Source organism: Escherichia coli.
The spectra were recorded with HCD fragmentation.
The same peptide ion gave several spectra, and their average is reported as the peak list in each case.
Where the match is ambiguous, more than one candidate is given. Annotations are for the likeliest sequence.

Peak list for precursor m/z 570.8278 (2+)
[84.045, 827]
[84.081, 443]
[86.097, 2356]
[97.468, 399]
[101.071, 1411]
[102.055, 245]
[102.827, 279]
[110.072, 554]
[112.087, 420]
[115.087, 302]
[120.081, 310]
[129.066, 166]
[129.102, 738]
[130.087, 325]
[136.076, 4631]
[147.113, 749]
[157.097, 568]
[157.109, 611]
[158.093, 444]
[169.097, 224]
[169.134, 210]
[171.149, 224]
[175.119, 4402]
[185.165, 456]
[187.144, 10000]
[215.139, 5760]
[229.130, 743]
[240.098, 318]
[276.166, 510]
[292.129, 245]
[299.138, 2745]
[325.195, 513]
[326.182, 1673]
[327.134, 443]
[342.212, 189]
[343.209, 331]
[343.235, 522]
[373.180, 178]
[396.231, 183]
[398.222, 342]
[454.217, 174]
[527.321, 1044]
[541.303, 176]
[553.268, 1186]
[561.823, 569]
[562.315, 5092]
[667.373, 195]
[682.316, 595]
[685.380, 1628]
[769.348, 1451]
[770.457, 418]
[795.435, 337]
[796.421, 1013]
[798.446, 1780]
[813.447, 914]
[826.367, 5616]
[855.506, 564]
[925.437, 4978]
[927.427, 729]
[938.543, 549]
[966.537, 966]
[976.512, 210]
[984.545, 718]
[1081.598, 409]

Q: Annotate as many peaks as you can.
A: 84.045 is E-H2O immonium, 86.097 is L/I immonium, 101.071 is Q immonium, 102.055 is E immonium, 112.087 is R-NH3 immonium, 157.109 is y1-H2O, 158.093 is y1-NH3, 175.119 is y1, 229.130 is y2-NH3, 325.195 is y3-H2O, 326.182 is y3-NH3, 343.209 is y3, 373.180 is b3, 561.823 is precursor-H2O²⁺, 562.315 is precursor-NH3²⁺, 770.457 is a7, 798.446 is b7, 855.506 is y8, 938.543 is a9, 966.537 is b9, 984.545 is y9

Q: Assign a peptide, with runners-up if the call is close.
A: RESLQALPAR (confident)

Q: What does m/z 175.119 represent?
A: The signal at m/z 175.119 corresponds to y1, namely the last residue (R), charge 1+.